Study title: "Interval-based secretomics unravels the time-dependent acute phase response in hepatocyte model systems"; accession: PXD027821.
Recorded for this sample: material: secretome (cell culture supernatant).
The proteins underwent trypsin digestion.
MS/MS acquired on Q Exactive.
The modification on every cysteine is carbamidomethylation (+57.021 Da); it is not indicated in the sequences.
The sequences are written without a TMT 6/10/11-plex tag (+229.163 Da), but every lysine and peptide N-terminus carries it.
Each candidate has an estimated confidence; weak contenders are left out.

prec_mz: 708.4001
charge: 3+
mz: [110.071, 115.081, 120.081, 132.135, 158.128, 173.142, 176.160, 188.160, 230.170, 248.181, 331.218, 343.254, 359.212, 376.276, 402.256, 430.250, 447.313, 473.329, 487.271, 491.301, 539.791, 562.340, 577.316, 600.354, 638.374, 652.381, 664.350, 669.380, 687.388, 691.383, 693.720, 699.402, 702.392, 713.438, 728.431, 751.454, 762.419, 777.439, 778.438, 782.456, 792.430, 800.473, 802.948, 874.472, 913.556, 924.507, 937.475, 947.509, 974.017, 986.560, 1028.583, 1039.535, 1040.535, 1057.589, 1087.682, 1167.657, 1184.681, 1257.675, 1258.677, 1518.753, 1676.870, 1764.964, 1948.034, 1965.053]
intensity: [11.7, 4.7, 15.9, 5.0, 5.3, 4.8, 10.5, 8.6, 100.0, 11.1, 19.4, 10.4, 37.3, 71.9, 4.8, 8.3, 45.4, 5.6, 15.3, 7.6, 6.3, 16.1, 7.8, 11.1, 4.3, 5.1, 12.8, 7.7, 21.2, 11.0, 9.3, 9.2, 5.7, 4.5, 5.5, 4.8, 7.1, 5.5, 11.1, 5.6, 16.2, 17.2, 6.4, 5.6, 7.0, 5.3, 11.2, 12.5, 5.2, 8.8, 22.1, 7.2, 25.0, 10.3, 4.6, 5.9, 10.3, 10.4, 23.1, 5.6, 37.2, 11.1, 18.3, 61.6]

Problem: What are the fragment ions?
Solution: tag ion = 230.170 | y1 = 376.276 | y2 = 447.313 | b1 = 359.212 | b12 = 1676.870 | b7 = 1028.583 | b4 = 687.388 | a1 = 331.218 | b5 = 800.473 | y5 = 792.430 | y3 = 562.340 | Imm-F = 120.081 | b2 = 487.271 | y13 = 1764.964 | b3 = 600.354 | y4 = 691.383 | b8 = 1184.681 | b4-H2O = 669.380 | y11++ = 762.419 | b6 = 913.556 | y7-NH3++ = 539.791 | b8-NH3 = 1167.657 | precursor-H2O+++ = 702.392 | b5-H2O = 782.456

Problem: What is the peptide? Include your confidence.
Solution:
1) EQLSLLDRFTEDAK [90%]